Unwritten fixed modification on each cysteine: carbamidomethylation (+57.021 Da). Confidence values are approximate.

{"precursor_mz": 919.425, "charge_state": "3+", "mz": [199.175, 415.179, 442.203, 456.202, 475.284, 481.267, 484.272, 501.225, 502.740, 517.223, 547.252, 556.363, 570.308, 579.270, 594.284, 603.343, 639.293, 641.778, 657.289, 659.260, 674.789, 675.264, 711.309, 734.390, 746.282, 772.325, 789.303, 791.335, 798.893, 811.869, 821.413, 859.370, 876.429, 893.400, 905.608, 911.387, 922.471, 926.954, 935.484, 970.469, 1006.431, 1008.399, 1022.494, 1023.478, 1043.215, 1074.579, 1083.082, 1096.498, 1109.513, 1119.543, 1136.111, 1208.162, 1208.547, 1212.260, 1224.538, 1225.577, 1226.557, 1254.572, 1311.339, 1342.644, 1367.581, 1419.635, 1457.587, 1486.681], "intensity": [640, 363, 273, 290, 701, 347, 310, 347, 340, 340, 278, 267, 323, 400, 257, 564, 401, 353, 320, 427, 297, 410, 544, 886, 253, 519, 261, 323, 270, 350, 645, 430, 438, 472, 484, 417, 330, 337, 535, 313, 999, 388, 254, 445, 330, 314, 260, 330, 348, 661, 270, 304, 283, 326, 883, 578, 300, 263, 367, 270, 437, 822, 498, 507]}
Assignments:
- 199.175: a(2)
- 415.179: internal-LEDG
- 475.284: y(4)
- 502.740: y(9)-H2O^2
- 603.343: y(5)
- 639.293: b(6)-H2O
- 734.390: y(6)
- 772.325: b(7)
- 821.413: y(7)
- 1006.431: b(9)
- 1022.494: y(9)
- 1109.513: y(10)
- 1224.538: y(11)
- 1419.635: b(13)
Interpretation: LLEDGEDFSLNDALDSSNSMQTVQK (confidence 0.90)
PTMs: none
Chemical formula: C114H182N30O47S
Calculated monoisotopic mass: 2755.2494 Da
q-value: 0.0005
Protein match: Keratin, type I cytoskeletal 18 (Krt18, P05784)
Measured neutral mass: 2755.253 Da
Residues whose order the peaks leave open: L1-D7, F8-S9, L10-A13, S17-N18, T22-K25

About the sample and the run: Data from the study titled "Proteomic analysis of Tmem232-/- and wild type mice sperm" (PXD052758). The origin of the sample is Mus musculus. Recorded for this sample: material: sperm from caudal epididymis; time: 8 weeks old; multiplexed genotypes: Tmem232 knockout and wild type. The enzyme used for digestion was trypsin. Spectra were acquired on timsTOF Pro. The peak lists were processed by MaxQuant, which moves fragments of known charge to their 1+ m/z.